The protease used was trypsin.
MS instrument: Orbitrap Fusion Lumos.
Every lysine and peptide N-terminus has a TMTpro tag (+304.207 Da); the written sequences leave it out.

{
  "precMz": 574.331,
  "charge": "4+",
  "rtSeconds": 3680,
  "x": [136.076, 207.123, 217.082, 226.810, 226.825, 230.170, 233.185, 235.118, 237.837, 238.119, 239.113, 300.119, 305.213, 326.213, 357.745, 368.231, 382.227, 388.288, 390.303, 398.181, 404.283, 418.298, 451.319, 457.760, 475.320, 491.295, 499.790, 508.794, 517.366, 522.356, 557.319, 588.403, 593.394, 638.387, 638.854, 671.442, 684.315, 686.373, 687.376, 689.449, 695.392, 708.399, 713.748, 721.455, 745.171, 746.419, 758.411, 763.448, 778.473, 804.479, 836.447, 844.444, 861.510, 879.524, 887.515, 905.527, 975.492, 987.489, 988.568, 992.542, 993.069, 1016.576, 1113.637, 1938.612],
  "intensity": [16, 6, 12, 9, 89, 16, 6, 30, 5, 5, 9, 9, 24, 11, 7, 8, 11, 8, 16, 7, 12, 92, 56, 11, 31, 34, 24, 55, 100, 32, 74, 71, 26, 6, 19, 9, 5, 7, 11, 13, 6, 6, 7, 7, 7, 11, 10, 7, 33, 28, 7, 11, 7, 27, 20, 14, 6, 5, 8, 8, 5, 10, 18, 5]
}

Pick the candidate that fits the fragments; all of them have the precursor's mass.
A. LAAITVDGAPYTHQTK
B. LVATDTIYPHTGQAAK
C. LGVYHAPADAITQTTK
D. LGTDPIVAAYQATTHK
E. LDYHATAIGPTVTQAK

LVATDTIYPHTGQAAK, option B. How many b and y ions does each candidate match? 2 for A, 19 for B, 5 for C, 4 for D and 3 for E.

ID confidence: near certain
Assignments: 451.32 y1+, 522.36 y2+, 593.39 y3+, 721.46 y4+, 778.47 y5+, 879.52 y6+, 1016.58 y7+, 508.79 y7++, 1113.64 y8+, 557.32 y8++, 638.85 y9++, 695.39 y10++, 418.30 b1+, 517.37 b2+, 588.40 b3+, 689.45 b4+, 804.48 b5+, 905.53 b6+, 708.40 b10++, 861.51 y6-H2O+, 499.79 y7-H2O++, 671.44 b4-H2O+, 887.52 b6-H2O+, 390.30 a1+, 207.12 internal-PH-CO, 217.08 internal-TD, 235.12 internal-PH, 239.11 internal-HT, 398.18 internal-YPH, 136.08 immonium Y, 305.21 intact tag